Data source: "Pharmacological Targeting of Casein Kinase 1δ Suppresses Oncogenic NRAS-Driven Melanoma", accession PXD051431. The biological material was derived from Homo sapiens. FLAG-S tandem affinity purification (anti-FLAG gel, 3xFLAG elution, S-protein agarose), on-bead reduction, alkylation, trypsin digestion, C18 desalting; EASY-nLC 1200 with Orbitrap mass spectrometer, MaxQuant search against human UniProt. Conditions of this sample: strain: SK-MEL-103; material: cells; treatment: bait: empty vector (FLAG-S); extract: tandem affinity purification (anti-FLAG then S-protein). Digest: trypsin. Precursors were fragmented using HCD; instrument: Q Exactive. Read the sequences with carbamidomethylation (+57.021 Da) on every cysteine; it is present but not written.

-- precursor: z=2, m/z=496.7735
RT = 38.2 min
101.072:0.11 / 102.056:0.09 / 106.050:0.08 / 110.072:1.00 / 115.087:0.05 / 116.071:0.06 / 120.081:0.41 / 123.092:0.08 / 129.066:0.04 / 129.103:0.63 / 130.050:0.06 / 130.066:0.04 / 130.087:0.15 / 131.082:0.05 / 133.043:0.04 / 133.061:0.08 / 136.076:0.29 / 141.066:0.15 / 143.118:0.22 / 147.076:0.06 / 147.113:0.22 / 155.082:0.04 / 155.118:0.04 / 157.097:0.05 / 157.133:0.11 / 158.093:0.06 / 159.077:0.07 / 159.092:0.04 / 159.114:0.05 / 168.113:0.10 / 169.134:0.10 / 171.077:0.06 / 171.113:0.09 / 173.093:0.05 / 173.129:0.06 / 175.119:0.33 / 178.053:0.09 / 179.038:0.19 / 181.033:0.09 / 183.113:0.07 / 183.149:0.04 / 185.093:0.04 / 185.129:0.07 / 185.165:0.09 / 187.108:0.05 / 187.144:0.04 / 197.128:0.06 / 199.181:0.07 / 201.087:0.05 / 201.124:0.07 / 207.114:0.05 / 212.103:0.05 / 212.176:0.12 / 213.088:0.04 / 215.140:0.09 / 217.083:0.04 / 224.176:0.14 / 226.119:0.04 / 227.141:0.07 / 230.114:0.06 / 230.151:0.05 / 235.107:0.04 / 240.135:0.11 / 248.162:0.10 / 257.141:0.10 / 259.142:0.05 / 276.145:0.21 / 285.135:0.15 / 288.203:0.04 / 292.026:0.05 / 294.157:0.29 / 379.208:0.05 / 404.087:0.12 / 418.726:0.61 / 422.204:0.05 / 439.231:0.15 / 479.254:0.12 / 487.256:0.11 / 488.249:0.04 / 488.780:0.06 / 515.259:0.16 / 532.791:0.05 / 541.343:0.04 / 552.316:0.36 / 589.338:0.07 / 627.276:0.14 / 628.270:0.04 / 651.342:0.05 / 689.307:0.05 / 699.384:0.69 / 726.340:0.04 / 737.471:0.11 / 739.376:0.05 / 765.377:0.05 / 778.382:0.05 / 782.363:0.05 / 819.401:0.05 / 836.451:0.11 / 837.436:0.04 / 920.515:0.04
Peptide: GVHFIYTR
Estimated confidence: near certain, 98%
PTMs: none
Share of listed intensity explained: 48%
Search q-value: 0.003
Protein match: Heterogeneous nuclear ribonucleoprotein F (HNRNPF, P52597)
Location: 42-49
Species: Homo sapiens
Order taken from the database: G1-V2, Y6-T7
Annotated peaks:
  110.072 imm H
  699.384 y5+
  129.103 a2+
  418.726 y6++
  120.081 imm F
  552.316 y4+
  175.119 y1+
  294.157 b3+
  136.076 imm Y
  276.145 b3-H2O+
  285.135 internal HF
  439.231 y3+
  836.451 y6+
  257.141 internal HF-CO
  158.093 y1-NH3+
  259.142 y2-NH3+
  157.097 b2+
  422.204 y3-NH3+